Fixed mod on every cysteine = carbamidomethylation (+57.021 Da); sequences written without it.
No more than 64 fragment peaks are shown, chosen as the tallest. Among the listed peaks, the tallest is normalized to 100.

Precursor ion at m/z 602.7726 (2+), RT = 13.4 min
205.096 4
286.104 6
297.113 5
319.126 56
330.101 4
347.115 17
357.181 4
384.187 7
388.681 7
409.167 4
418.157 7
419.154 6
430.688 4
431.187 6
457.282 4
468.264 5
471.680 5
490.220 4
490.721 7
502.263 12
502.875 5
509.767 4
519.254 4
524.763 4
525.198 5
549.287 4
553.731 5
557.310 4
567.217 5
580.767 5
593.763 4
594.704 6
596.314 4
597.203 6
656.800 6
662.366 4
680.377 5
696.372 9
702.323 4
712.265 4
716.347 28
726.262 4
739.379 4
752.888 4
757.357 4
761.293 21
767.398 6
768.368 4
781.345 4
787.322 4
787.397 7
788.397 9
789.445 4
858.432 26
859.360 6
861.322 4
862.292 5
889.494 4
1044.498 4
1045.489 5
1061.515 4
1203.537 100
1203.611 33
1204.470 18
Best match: CWAADVTPER, very strong, 99%
Mods: only the fixed ones; Mass error: -3.0 ppm; Bonds covered: 5 of 9; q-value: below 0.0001; Residues whose order the peaks leave open: D5-V6, T7-R10
Marked peaks:
319.13: a2
716.35: y6
858.43: y8
347.12: b2
502.26: y4
787.40: y7
384.19: y3-NH3
418.16: b3
1044.50: y9
593.76: parent-H2O 2+

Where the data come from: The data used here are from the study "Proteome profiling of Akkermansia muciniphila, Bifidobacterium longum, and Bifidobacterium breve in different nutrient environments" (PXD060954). This sample is of Akkermansia muciniphila ATCC BAA-835 origin. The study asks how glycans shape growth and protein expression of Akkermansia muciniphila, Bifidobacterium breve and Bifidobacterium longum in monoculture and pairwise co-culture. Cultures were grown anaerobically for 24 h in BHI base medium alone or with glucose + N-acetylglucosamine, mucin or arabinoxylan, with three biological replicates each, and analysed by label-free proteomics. Recorded for this sample: strain: ATCC BAA-835; treatment: monoculture; medium: BHI base medium; material: cell pellet; time: 24 h. Protein cleavage by trypsin. Instrument used: timsTOF Pro.